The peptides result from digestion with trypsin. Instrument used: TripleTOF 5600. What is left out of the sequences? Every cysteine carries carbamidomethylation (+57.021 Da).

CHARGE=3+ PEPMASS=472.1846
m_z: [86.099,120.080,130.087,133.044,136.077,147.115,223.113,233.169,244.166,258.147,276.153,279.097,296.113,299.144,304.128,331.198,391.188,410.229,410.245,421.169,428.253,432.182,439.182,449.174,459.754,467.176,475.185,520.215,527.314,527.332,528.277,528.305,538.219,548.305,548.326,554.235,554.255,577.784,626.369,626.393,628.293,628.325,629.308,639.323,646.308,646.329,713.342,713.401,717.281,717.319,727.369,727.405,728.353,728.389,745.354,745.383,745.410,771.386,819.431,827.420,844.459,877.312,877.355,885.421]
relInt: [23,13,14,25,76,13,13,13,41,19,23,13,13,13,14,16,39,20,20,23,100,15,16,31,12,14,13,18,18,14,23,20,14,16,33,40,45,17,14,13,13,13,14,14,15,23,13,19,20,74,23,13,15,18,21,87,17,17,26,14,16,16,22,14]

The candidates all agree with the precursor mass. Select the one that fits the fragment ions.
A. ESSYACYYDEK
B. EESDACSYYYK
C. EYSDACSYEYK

A, that is, ESSYACYYDEK.

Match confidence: 99%
Matched peaks:
y1-NH3: 130.09
Imm-C(cam): 133.04
Imm-Y: 136.08
y1: 147.12
y2-H2O: 258.15
y2: 276.15
y3: 391.19
y6++: 439.18
b4-H2O: 449.17
b4: 467.18
b5-H2O: 520.22
b5: 538.22
y4: 554.26
y5: 717.32
y6: 877.36